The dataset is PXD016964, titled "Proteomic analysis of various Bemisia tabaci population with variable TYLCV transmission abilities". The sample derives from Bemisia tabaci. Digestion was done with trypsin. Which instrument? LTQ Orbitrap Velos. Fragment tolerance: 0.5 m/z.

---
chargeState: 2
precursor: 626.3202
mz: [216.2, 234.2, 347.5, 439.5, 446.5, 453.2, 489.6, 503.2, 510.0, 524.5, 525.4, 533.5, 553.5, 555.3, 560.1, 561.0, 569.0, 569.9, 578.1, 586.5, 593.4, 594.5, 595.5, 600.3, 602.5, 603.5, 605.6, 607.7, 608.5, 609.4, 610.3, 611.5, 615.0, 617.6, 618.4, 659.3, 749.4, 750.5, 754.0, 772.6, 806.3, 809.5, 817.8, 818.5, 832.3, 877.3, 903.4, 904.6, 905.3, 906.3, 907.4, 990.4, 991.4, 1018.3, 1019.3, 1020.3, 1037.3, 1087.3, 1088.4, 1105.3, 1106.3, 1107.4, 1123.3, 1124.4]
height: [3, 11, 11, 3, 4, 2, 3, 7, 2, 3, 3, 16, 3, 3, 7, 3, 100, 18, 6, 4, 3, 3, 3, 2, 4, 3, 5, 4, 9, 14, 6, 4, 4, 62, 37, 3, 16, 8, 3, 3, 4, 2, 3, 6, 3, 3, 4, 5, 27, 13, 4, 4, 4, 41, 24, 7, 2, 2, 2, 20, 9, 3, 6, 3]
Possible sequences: {"DASNDRFVLSK": "99%"}
Modified residues: none | Theoretical neutral mass: 1250.6255 Da | Mass error: +0.3 ppm | Explained intensity: 60% | From protein: transketolase (BEMITA_LOCUS270, A0A9N9ZYM0) | Residues: 112-122 | Measured neutral mass: 1250.626 Da
Explained peaks: {"y10²⁺": 569.0, "p-H2O²⁺": 617.6, "b9": 1018.3, "b8": 905.3, "b9 isotope": 1019.3, "b10": 1105.3, "y9²⁺": 533.5, "y6": 749.4, "b8 isotope": 906.3, "y2": 234.2, "b10 isotope": 1106.3, "y6 isotope": 750.5, "b5": 503.2, "b7": 806.3, "y2-H2O": 216.2, "y5": 593.4, "b6": 659.3}